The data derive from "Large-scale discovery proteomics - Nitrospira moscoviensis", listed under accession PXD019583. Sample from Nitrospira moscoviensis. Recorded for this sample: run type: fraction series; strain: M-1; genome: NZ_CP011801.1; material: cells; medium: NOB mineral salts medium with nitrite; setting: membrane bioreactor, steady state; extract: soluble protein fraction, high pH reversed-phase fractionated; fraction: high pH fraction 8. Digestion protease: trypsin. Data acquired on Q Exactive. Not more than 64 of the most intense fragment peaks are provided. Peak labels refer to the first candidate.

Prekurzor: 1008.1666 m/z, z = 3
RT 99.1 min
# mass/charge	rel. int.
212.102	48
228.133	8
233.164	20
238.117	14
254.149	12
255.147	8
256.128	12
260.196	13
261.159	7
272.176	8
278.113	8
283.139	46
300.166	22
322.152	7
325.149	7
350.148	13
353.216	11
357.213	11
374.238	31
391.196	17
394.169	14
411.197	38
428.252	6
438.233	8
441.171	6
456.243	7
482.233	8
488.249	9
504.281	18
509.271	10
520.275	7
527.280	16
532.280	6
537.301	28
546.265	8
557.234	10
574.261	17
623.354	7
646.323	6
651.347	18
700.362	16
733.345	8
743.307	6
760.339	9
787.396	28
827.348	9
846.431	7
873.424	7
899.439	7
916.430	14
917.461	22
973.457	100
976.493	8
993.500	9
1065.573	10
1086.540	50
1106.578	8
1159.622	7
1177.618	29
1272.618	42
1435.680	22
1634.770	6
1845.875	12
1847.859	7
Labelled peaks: 260.196 [y2 +LK] | 374.238 [y3 +N] | 537.301 [y4 +Y] | 700.362 [y5 +Y] | 787.396 [y6 +S] | 916.430 [y7 +E] | 973.457 [y8 +G] | 1086.540 [y9 +L] | 1272.618 [y10 +W] | 1435.680 [y11 +Y] | 1634.770 [y13 +AQ] | 1845.875 [y15 +PN] | 261.159 [b2 +FI] | 504.281 [b4 +KD] | 651.347 [b5 +F] | 993.500 [b9] | 1106.578 [b10 +L] | 1177.618 [b11 +A] | 357.213 [y3-NH3] | 520.275 [y4-NH3] | 488.249 [b9-H2O 2+] | 233.164 [a2] | 623.354 [a5] | 212.102 [int. PN] | 228.133 [int. NL] | 238.117 [int. PGT-H2O] | 256.128 [int. PGT] | 272.176 [int. WL-CO] | 278.113 [int. YN] | 283.139 [int. APN] | 300.166 [int. WL] | 322.152 [int. YW-CO] | 350.148 [int. YW] | 391.196 [int. KDF] | 411.197 [int. PNAQ] | 441.171 [int. YYN] | 456.243 [int. PGTSL] | 527.280 [int. PGTSLA] | 574.261 [int. PNAQY] | 760.339 [int. PNAQYW]
Possible peptides: {"FIKDFPGTSLAPNAQYWLGESYYNLK": "high, 99%"}
Modified residues: none; Precursor mass error: -4.4 ppm; Matched intensity: 79%; Bonds covered: 17 of 25; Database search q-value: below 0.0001; Taxon: Nitrospira moscoviensis; Stretches of unproven order: F1-I2, K3-D4, P6-S9, P12-N13, A14-Q15, L25-K26